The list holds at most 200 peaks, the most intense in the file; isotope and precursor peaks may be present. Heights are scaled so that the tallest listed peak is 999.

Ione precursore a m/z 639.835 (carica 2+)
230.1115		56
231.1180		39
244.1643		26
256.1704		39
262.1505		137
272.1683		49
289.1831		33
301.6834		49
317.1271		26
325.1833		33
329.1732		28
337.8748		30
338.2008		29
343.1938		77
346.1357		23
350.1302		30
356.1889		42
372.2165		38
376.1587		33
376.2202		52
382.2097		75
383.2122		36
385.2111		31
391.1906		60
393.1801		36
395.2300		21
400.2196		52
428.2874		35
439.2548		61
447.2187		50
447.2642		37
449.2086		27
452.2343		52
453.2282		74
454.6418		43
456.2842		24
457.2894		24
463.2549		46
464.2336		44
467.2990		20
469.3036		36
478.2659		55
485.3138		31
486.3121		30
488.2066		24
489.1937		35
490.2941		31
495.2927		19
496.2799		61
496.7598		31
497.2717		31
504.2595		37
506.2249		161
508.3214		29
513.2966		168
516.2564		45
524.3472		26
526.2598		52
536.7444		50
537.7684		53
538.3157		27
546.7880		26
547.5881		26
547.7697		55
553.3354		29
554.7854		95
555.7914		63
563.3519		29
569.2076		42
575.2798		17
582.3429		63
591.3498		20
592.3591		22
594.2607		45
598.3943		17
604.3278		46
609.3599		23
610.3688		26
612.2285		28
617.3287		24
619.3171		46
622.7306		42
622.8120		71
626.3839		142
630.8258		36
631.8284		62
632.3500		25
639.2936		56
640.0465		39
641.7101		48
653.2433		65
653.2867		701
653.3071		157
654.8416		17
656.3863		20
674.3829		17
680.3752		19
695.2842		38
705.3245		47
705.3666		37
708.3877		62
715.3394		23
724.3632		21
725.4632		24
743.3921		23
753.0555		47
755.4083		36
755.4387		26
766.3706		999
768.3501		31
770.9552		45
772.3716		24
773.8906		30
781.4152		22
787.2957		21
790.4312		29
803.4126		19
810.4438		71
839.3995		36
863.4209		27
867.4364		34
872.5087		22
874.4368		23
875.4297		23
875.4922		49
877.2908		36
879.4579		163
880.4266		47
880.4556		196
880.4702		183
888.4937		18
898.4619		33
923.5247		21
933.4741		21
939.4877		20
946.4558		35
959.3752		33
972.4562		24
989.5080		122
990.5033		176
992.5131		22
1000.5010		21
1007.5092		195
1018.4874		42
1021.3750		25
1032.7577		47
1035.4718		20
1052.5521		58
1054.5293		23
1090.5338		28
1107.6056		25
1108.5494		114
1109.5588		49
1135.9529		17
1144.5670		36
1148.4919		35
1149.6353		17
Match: GITQLIFDESR (99%)
Modified residues: none | From protein: Aspartate--tRNA ligase (aspS, A5FKJ2) | Measured neutral mass: 1277.655 Da | Specificity: one end was not made by the enzyme | Residues whose order the peaks leave open: G1-I2, S10-R11
Explained peaks: 262.1505 -> y2 +SR | 391.1906 -> y3 +E | 506.2249 -> y4 +D | 653.2867 -> y5 +F | 766.3706 -> y6 +I | 879.4579 -> y7 +L | 1007.5092 -> y8 +Q | 504.2595 -> y8^2 | 1108.5494 -> y9 +T | 554.7854 -> y9^2 | 400.2196 -> b4 | 513.2966 -> b5 +L | 626.3839 -> b6 +I | 888.4937 -> b8 +FD | 488.2066 -> y4-H2O | 489.1937 -> y4-NH3 | 989.5080 -> y8-H2O | 990.5033 -> y8-NH3 | 1090.5338 -> y9-H2O | 382.2097 -> b4-H2O | 495.2927 -> b5-H2O | 496.2799 -> b5-NH3 | 609.3599 -> b6-NH3 | 755.4387 -> b7-H2O | 1000.5010 -> b9-NH3 | 244.1643 -> a3 | 598.3943 -> a6 | 630.8258 -> prec-H2O^2 | 230.1115 -> TQ internal | 325.1833 -> ITQ-H2O internal | 343.1938 -> ITQ internal | 383.2122 -> b4-H2O 13C | 1109.5588 -> y9 13C

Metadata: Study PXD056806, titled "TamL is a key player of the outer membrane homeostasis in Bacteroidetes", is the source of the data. Origin (species): Flavobacterium johnsoniae. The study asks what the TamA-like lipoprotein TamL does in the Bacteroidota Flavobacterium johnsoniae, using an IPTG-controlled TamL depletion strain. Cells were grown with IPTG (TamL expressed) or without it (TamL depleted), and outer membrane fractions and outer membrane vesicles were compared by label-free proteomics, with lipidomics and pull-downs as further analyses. Conditions of this sample: medium: CYE medium. The protease here was trypsin. Measured on timsTOF Pro.